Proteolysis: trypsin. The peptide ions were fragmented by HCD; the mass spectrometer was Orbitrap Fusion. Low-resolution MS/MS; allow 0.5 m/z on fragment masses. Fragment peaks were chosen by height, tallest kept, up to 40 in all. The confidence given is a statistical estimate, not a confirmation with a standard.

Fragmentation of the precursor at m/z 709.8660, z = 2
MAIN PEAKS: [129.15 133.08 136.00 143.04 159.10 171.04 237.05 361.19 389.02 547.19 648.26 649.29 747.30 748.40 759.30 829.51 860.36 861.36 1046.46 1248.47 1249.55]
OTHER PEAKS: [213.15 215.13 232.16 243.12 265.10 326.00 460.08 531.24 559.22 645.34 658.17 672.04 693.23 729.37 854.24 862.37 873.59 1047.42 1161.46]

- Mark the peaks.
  [(232.16, "y2 +GR"), (361.19, "y3 +E"), (460.08, "y4 +V"), (547.19, "y5 +S"), (648.26, "y6 +T"), (747.30, "y7 +V"), (860.36, "y8 +L"), (1046.46, "y9 +W"), (1161.46, "y10 +D"), (1248.47, "y11 +S"), (171.04, "b2 +AV"), (559.22, "b5 +SDW"), (215.13, "y2-NH3"), (729.37, "y7-H2O"), (143.04, "a2"), (531.24, "a5"), (159.10, "immonium W"), (649.29, "y6 M+1"), (748.40, "y7 M+1"), (861.36, "y8 M+1"), (1249.55, "y11 M+1")]

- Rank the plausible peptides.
  AVSDWLVTSVEGR (prob. 99%)

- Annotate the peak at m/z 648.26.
  Identity of m/z 648.26: y6 - the last 6 residues (TSVEGR), charge 1+.